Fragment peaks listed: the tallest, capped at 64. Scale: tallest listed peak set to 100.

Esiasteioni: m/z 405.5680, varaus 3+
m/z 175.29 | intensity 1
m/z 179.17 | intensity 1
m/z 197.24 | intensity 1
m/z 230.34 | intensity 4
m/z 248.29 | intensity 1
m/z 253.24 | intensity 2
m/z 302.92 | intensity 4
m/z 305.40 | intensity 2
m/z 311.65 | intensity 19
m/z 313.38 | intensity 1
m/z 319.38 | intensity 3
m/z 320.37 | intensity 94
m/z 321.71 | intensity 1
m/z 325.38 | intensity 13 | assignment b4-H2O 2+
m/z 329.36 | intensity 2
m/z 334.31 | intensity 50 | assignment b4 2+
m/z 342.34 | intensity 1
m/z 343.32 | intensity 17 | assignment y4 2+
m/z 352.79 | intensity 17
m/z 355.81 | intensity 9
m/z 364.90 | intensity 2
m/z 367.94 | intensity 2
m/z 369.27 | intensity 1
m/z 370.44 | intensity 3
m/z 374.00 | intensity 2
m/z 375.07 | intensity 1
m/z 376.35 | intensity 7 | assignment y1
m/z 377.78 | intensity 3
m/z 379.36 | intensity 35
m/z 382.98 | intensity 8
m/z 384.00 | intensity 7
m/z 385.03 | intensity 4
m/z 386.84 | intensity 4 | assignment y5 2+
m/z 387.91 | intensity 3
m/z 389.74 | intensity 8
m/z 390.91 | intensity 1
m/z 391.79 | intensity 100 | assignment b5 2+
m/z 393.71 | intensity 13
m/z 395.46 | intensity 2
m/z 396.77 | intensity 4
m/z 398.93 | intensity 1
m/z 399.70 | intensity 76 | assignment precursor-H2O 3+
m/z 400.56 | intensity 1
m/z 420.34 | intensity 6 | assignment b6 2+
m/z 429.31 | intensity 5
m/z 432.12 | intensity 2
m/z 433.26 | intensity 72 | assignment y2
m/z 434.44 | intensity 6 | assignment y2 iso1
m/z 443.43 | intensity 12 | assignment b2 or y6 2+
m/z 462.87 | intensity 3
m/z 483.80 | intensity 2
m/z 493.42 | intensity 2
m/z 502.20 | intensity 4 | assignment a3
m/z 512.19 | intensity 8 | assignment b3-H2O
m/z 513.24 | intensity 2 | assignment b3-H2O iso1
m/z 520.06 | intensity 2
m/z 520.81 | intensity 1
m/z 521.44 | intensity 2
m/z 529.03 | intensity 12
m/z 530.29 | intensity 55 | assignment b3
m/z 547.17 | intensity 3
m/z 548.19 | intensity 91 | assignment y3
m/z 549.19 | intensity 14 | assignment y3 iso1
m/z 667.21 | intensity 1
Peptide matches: {"(tmt)-VNSHDGK(tmt)": 0.99}
Elemental formula: C46[13C]8H89N13[15N]2O16
Cleavages seen: 5 of 6
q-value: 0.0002

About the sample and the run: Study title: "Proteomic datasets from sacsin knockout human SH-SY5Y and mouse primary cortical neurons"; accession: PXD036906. The sample comes from Mus musculus. enzyme=trypsin. Fragmentation: CID. The fragment scans are low resolution (about ±0.5 m/z).